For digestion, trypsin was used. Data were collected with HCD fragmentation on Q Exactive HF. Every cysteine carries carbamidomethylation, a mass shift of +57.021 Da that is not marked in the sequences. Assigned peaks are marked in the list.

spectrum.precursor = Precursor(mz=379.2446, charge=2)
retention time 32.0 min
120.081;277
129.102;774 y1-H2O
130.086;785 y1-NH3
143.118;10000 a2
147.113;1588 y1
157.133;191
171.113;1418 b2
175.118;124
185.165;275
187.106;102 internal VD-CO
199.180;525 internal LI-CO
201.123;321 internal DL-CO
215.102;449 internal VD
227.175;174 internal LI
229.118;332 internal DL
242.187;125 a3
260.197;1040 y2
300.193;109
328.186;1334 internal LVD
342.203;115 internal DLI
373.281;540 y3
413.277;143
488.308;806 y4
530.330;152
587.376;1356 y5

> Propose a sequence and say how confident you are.
GLVDLIK (confidence 98%)

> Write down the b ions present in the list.
b2.

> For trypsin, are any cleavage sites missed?
There are none.

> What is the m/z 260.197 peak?
The signal at m/z 260.197 corresponds to y2, namely the last 2 residues (IK), charge 1+.